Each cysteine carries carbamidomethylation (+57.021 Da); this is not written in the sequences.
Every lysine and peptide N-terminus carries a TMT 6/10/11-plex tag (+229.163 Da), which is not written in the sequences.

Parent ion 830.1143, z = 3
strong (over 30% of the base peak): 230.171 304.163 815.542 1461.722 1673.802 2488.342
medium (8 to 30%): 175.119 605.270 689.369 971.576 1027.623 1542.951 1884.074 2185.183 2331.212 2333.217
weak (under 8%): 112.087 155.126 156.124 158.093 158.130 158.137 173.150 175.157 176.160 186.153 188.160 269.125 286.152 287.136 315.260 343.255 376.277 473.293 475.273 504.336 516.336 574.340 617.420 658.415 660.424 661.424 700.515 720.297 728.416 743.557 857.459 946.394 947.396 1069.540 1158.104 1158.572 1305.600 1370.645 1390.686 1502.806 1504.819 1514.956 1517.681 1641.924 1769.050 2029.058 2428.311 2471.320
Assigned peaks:
mz,ion
175.119,y1
304.163,y2
605.270,y4
720.297,y5
946.394,y7
1390.686,y9
1461.722,y10
1673.802,y12
343.255,b1
700.515,b2
815.542,b3
1027.623,b5
1542.951,b8
1769.050,b10
1884.074,b11
2185.183,b13
158.093,y1-NH3
286.152,y2-H2O
287.136,y2-NH3
315.260,a1
1514.956,a8
2488.342,p
473.293,internal KD
516.336,internal ASK
728.416,internal PDASK
112.087,immonium R-NH3
230.171,tag ion
Call: IKDPDASKPEDWDER (confidence 0.99)
PTMs: only the fixed ones
Chemical formula: C101[13C]12H177N24[15N]3O35
Calculated mass: 2487.3214 Da
Mass error: -0.1 ppm
Bond coverage: 10 of 14
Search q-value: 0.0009
Source protein: Calreticulin (CALR, P27797)
Location: 208-222
Protein's organism: Homo sapiens

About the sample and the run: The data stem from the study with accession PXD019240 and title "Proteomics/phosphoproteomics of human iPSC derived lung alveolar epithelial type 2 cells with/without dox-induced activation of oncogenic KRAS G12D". Sample organism: Homo sapiens. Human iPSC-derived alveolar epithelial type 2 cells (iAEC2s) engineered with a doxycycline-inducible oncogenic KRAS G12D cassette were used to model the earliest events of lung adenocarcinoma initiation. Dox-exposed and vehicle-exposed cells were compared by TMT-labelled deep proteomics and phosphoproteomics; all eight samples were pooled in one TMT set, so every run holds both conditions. Protease used: trypsin. Spectra from Q Exactive HF-X. The software merged each recognised isotope cluster into one peak at charge 1.